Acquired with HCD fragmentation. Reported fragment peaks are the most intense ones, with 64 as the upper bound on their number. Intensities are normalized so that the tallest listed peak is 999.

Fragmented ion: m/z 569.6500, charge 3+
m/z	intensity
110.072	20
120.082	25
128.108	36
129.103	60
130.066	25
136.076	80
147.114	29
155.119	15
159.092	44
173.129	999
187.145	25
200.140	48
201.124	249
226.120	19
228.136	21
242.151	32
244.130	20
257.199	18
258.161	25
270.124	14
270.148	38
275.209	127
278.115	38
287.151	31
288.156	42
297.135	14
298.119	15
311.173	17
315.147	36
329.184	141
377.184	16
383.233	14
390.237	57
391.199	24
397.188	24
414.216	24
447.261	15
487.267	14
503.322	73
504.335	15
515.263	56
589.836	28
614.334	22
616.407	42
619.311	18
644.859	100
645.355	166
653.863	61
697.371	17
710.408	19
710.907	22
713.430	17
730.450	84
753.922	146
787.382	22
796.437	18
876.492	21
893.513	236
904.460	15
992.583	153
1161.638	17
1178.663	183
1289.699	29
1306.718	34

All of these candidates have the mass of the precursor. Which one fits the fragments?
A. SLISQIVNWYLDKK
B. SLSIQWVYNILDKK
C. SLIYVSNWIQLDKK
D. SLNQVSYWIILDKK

Final answer: B, SLSIQWVYNILDKK. Matched b and y ions: 11 for A, 17 for B, 7 for C and 7 for D.

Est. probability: 0.90
Annotated peaks:
- 129.103: y1-H2O+
- 136.076: imm Y
- 147.114: y1+
- 159.092: imm W
- 173.129: a2+
- 200.140: int(NI-CO)
- 201.124: b2+
- 228.136: int(NI)
- 242.151: int(IQ)
- 244.130: int(DK)
- 257.199: y2-H2O+
- 270.148: b3-H2O+
- 275.209: y2+
- 278.115: int(YN)
- 287.151: int(QW-CO)
- 288.156: b3+
- 311.173: int(SIQ-H2O)
- 315.147: int(QW)
- 329.184: int(SIQ)
- 377.184: int(VYN)
- 383.233: b4-H2O+
- 390.237: y3+
- 391.199: int(YNI)
- 414.216: int(QWV)
- 447.261: y7++
- 503.322: y4+
- 515.263: int(SIQW)
- 589.836: y9++
- 616.407: y5+
- 644.859: y10-H2O++
- 645.355: y10-NH3++
- 653.863: y10++
- 697.371: b6-H2O+
- 710.408: y11++
- 710.907: y11++ 13C
- 713.430: y6-NH3+
- 730.450: y6+
- 753.922: y12++
- 796.437: b7-H2O+
- 876.492: y7-NH3+
- 893.513: y7+
- 992.583: y8+
- 1161.638: y9-NH3+
- 1178.663: y9+
- 1289.699: y10-NH3+
- 1306.718: y10+